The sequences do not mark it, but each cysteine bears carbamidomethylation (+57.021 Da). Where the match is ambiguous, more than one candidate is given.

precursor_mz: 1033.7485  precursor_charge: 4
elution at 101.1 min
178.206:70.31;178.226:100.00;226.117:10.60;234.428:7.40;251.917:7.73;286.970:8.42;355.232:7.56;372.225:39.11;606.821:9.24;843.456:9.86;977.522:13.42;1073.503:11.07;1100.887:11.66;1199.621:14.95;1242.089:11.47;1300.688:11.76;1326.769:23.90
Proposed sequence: QLLSLTNQCFDIEEEVSK(+114.04)YQEYTNELQETLPQK
Probability correct: 60%
Other candidates: something unlisted (prob. 40%)
Observed mass: 4130.965 Da
Identified fragments:
mz,ion
355.232,b3
372.225,y3
843.456,y7
1199.621,y10
1300.688,y11

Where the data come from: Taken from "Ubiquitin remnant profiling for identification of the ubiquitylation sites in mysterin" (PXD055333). Species of origin: Homo sapiens. The study maps ubiquitylation sites in the ubiquitin ligase mysterin by ubiquitin remnant (K-ε-GG) profiling. HEK293T cells transiently expressed FLAG-tagged wild-type mysterin or its RING finger, RZ finger, ATPase, or combined mutants, or an empty mock control, each in duplicate. Enzyme used for proteolysis: trypsin. Setup: Orbitrap Fusion Lumos, HCD.